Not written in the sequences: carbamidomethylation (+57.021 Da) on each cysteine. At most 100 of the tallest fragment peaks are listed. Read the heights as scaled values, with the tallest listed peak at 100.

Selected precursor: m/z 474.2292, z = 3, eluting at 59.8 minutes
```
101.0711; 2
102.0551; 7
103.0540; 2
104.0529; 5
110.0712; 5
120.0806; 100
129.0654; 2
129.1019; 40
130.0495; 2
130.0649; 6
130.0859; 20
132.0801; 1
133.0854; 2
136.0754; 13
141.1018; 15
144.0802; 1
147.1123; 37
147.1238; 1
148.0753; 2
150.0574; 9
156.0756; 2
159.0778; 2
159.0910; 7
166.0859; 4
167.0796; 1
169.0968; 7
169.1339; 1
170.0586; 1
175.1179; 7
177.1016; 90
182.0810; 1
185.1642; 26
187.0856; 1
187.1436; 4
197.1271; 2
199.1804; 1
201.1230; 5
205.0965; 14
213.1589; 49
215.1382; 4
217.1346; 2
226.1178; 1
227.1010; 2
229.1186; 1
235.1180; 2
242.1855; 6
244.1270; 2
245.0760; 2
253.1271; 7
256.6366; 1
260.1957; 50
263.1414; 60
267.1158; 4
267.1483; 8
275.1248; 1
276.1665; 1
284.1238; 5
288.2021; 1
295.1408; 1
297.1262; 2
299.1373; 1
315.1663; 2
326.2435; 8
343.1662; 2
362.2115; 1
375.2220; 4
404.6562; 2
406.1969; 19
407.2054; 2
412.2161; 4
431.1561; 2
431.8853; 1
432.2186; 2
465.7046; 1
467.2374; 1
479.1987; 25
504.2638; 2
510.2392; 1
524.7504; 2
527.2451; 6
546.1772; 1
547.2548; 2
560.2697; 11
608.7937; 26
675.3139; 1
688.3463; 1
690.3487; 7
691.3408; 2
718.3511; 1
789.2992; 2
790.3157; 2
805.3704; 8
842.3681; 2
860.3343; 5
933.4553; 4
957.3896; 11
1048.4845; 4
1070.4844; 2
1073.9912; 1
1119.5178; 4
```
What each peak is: 147.1123 = y1 | 260.1957 = y2 | 375.2220 = y3 | 504.2638 = y4 | 690.3487 = y5 | 805.3704 = y6 | 933.4553 = y7 | 467.2374 = y7++ | 1048.4845 = y8 | 524.7504 = y8++ | 1119.5178 = y9 | 560.2697 = y9++ | 608.7937 = y10++ | 406.1969 = y10+++ | 205.0965 = b2 | 129.1019 = y1-H2O | 130.0859 = y1-NH3 | 242.1855 = y2-H2O | 244.1270 = y4-NH3++ | 187.0856 = b2-H2O | 177.1016 = a2 | 141.1018 = PA-CO internal | 169.0968 = PA internal | 201.1230 = DI-CO internal | 229.1186 = DI internal | 245.0760 = ED internal | 284.1238 = PAD internal | 315.1663 = ADK internal | 412.2161 = PADK internal | 431.1561 = DWE internal | 527.2451 = PADKD internal | 546.1772 = DWED internal | 102.0551 = imm(E) | 120.0806 = imm(F) | 159.0910 = imm(W)
Candidate sequences:
1. GFPADKDWEDIK	99%
Modified residues: none | Calculated monoisotopic mass: 1419.6670 Da | Mass error: -0.9 ppm | Matched intensity: 61% | Cleavages seen: 10 of 11 | From protein: Cyclin-dependent kinase 8 (CDK8, P49336) | Residues: 260-271 | Observed mass: 1419.666 Da

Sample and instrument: The sample originates from Homo sapiens. Recorded for this sample: strain: K562; treatment: none (nuclear proteome); extract: nuclear extract, FASP digest; method: label-free, SAX fractionation; fraction: SAX pH 3. Fragmentation mode: HCD.